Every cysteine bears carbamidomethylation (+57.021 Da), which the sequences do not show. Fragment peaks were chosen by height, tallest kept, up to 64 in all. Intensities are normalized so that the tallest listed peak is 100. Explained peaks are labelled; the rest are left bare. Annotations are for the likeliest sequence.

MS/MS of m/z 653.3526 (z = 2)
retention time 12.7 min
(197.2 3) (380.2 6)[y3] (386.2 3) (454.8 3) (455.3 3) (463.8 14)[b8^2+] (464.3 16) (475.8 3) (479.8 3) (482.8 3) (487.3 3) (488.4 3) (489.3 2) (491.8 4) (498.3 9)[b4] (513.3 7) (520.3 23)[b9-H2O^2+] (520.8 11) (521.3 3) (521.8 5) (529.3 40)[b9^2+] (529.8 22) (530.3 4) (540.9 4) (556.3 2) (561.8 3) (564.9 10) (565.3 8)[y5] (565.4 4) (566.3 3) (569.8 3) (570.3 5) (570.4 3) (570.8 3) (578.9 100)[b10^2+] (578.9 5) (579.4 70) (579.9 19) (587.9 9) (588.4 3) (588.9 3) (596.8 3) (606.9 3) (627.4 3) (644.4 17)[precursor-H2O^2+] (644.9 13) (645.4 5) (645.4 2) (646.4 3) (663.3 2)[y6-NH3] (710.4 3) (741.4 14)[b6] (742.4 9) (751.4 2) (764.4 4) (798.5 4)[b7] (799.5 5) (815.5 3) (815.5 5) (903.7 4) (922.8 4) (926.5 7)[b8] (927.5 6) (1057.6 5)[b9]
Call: VREIKDGKMVM - 0.99
Modifications: none; Elemental formula: C55H100N16O16S2; Mass error: -2.9 ppm; Explained intensity: 43%; Bonds covered: 6 of 10; Organism: Homo sapiens; Precursor neutral mass: 1304.691 Da

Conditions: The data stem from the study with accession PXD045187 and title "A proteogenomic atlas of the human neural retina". Source organism: Homo sapiens. Sample details: material: neural retina; clinical group: healthy (no visual impairment). The sample was digested using chymotrypsin. Tandem mass spectra were obtained on timsTOF Pro 2. Expect fragment mass errors of up to 0.5 m/z.